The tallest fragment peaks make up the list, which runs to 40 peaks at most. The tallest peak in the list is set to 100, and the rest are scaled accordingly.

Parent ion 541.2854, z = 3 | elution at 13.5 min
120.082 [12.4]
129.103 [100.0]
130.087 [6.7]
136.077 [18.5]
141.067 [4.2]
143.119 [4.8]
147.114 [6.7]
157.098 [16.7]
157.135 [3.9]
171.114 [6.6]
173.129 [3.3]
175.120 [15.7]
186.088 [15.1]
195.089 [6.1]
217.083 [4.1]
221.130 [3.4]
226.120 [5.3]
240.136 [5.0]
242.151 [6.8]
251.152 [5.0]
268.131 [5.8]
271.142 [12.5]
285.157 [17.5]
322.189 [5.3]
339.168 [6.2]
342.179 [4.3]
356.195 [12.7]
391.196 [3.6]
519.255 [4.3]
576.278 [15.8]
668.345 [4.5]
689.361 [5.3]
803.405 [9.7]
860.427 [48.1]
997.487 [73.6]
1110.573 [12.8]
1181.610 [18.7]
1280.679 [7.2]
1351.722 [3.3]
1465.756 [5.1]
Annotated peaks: a2 at 129.103 | y9 at 997.487 | y8 at 860.427 | y11 at 1181.610 | int VNA at 285.157 | b2 at 157.098 | y5 at 576.278 | y1 at 175.120 | int NA at 186.088 | y10 at 1110.573 | int NAVA at 356.195 | b3 at 271.142 | y7 at 803.405 | y12 at 1280.679 | int AVA at 242.151 | int AV at 171.114 | int HG at 195.089 | int AIH at 322.189 | y6 at 689.361 | y14 at 1465.756 | int IH at 251.152 | int AV-CO at 143.119 | b4 at 342.179 | y4 at 519.255 | int SE at 217.083 | y3 at 391.196 | y13 at 1351.722
Potential peptides: {"GVNAVAIHGNLGQSER": 0.99}
Theoretical neutral mass: 1620.8332 Da
Explained intensity: 84%
Backbone bonds with an ion: 13 of 15
Residues whose order the peaks leave open: G1-V2, S14-E15

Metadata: Biological source: Plasmodium falciparum 3D7. Sample details: strain: 3D7; genotype: PfMed31 HA-tagged; treatment: bait: PfMed31-HA. For digestion, trypsin was used. Acquisition was done on Q Exactive.